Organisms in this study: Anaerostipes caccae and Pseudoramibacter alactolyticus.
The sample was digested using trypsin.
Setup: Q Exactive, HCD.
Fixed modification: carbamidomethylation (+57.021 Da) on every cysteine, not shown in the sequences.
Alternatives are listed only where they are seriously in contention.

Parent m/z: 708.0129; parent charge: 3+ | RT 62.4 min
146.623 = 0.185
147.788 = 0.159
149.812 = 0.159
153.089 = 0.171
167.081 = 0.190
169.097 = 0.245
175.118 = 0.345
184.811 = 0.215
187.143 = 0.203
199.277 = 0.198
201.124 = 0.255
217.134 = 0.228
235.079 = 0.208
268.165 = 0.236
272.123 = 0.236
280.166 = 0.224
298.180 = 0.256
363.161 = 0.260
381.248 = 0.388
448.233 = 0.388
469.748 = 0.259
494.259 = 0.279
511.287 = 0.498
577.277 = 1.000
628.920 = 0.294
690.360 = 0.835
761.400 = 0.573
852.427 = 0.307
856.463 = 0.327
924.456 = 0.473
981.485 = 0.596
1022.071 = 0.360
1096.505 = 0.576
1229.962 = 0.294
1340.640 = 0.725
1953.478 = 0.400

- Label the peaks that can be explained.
  577.277 y5 | 690.360 y6 | 1340.640 y12 | 981.485 y9 | 1096.505 y10 | 761.400 y7 | 511.287 int PSIVN | 924.456 y8 | 448.233 y4 | 175.118 y1 | 201.124 int SI | 272.123 b3

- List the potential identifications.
  DGVPSIVNPFDGYALEMAAR, probability 99%